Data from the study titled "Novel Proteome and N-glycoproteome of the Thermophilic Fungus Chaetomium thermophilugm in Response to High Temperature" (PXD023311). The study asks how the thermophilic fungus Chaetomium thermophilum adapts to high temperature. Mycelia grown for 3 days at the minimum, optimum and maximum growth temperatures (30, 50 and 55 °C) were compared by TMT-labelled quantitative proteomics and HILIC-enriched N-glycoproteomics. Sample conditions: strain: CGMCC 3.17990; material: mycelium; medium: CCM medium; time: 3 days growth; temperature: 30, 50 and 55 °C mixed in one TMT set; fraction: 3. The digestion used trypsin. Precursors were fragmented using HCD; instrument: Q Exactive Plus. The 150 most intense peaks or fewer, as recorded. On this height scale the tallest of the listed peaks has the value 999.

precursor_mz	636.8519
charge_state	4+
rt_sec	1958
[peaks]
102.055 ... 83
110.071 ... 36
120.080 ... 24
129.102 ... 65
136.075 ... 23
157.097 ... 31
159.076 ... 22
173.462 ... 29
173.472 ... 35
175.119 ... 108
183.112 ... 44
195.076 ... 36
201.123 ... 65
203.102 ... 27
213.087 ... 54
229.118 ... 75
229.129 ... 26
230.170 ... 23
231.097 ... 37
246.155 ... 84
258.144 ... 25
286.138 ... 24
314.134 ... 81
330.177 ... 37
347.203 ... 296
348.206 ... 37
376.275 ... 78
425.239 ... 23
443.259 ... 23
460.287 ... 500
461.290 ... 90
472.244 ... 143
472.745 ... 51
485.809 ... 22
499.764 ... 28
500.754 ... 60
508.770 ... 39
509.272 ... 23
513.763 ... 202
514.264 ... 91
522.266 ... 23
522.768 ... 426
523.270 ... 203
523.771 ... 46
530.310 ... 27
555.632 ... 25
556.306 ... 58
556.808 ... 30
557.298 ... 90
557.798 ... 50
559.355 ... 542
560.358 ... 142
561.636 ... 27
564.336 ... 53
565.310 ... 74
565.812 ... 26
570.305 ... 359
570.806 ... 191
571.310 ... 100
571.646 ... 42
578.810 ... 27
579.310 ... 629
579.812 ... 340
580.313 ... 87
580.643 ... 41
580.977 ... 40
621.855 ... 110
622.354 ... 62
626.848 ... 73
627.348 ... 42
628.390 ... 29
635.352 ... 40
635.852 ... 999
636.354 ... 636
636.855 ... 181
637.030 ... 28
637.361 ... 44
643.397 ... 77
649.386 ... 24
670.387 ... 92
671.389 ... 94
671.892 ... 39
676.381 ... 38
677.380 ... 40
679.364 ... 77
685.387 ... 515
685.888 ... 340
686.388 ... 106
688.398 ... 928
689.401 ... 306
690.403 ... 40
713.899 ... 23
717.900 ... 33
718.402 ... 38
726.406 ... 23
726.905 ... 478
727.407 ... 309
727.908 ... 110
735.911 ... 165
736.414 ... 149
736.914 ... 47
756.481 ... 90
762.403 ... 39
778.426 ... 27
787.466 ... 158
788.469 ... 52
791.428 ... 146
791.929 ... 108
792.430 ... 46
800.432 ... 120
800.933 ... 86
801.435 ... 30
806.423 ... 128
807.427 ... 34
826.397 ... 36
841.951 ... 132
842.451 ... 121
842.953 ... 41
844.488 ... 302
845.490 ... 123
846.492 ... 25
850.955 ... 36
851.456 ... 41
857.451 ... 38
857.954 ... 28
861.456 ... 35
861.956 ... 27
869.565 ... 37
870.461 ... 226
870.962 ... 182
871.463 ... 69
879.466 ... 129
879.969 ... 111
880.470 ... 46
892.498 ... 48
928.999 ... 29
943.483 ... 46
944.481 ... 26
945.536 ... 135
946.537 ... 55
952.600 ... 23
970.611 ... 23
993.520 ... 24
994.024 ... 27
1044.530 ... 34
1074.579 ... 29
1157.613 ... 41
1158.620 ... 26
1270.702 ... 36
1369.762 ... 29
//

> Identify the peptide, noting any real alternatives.
[TMT6plex]-TAQFEHTLLVTETGVEVLTAR (0.99)

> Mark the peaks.
ion	m/z
imm. E	102.055
imm. H	110.071
imm. F	120.080
int. GV-CO	129.102
int. GV	157.097
int. TG	159.076
y1	175.119
int. VT-H2O	183.112
int. VT	201.123
int. TE-CO	203.102
int. TE-H2O	213.087
int. VE	229.118
y2-NH3	229.129
intact tag	230.170
int. TE	231.097
y2	246.155
int. TGV	258.144
int. GVE	286.138
y3-NH3	330.177
y3	347.203
y3 isotope	348.206
y4-NH3	443.259
y4	460.287
y4 isotope	461.290
b6++	472.244
b6++ isotope	472.745
b7-H2O++	513.763
b7-H2O++ isotope	514.264
b7++	522.768
b7++ isotope	523.270
b7++ 2nd isotope	523.771
b3	530.310
y5	559.355
y5 isotope	560.358
b8-H2O++	570.305
b8-H2O++ isotope	570.806
b8-H2O++ 2nd isotope	571.310
b8++	579.310
b8++ isotope	579.812
b8++ 2nd isotope	580.313
b9-H2O++	626.848
b9-H2O++ isotope	627.348
precursor++++	636.855
a4	649.386
y6-H2O	670.387
b10-H2O++	676.381
b4	677.380
b10++	685.387
b10++ isotope	685.888
b10++ 2nd isotope	686.388
y6	688.398
y6 isotope	689.401
y6 2nd isotope	690.403
b11-H2O++	726.905
b11-H2O++ isotope	727.407
b11-H2O++ 2nd isotope	727.908
b11++	735.911
b11++ isotope	736.414
b11++ 2nd isotope	736.914
a5	778.426
y7	787.466
y7 isotope	788.469
b12-H2O++	791.428
b12-H2O++ isotope	791.929
b12-H2O++ 2nd isotope	792.430
b12++	800.432
b12++ isotope	800.933
b12++ 2nd isotope	801.435
b5	806.423
b5 isotope	807.427
b13-H2O++	841.951
b13-H2O++ isotope	842.451
b13-H2O++ 2nd isotope	842.953
y8	844.488
y8 isotope	845.490
y8 2nd isotope	846.492
b13++	850.955
b13++ isotope	851.456
b14-H2O++	870.461
b14-H2O++ isotope	870.962
b14-H2O++ 2nd isotope	871.463
b14++	879.466
b14++ isotope	879.969
b14++ 2nd isotope	880.470
b15++	928.999
b6	943.483
b6 isotope	944.481
y9	945.536
y9 isotope	946.537
b16++	993.520
b16++ isotope	994.024
b7	1044.530
y10	1074.579
b8	1157.613
b8 isotope	1158.620
b9	1270.702
b10	1369.762